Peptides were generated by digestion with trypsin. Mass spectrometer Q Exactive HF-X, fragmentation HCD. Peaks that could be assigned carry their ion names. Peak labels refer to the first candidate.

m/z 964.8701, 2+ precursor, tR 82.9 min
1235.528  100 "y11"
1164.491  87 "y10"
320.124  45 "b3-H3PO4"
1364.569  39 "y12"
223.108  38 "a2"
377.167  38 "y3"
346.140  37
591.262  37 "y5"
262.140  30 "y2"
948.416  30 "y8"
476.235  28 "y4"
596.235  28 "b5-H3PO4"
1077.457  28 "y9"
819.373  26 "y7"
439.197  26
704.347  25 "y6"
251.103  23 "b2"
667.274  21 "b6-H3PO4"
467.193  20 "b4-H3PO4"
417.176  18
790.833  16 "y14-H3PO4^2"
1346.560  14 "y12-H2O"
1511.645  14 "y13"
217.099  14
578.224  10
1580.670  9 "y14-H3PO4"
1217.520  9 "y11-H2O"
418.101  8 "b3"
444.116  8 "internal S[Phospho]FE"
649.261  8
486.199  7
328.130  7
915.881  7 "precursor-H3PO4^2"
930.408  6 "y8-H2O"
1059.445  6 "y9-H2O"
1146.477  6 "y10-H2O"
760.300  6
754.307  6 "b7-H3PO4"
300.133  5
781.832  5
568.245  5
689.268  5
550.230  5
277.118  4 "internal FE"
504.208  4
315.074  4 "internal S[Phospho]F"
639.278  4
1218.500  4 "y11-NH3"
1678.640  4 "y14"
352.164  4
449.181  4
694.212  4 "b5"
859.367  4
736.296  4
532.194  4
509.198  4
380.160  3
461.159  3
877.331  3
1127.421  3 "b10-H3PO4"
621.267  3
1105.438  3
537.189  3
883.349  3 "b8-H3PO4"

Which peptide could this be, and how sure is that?
1. SYS[Phospho]FEASEEDLDVDDK (99%)

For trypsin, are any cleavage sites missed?
Count: 0.

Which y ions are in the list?
y2, y3, y4, y5, y6, y7, y8, y9, y10, y11, y12, y13 and y14.

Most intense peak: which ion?
m/z 1235.528 = y11; the last 11 residues (ASEEDLDVDDK), charge 1+.